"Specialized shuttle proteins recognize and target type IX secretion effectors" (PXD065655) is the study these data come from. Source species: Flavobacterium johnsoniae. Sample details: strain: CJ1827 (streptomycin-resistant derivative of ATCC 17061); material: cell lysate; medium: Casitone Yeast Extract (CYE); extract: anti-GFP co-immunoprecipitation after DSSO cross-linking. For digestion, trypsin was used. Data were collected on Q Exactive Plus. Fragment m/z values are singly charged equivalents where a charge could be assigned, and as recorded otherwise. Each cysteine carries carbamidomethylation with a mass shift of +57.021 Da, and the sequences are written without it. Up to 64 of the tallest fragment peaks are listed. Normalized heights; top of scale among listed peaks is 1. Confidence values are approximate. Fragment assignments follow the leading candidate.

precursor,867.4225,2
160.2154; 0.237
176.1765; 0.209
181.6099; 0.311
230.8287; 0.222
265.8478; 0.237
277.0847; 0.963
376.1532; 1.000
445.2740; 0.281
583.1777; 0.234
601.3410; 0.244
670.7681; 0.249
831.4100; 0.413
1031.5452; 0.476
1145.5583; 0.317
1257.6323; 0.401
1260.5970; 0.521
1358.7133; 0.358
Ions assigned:
445.2740: y4
831.4100: y7 +EEQ
1031.5452: y9 +SI
1145.5583: y10 +N
1358.7133: y12 +VN
277.0847: b2 +M(+15.99)E
376.1532: b3 +V
Suggested sequence: M(+15.99)EVVNNSIEEQANLK, probability 0.90
Elemental formula: C71H120N20O28S; Monoisotopic mass: 1732.8302 Da; Precursor mass error: +0.2 ppm; Intensity explained: 57%; Protein: Outer membrane protein, cobalt-zinc-cadmium efflux system (SAMN05444388_1216, A0A1M5VY65); Protein positions: 190-204; Precursor neutral mass: 1732.830 Da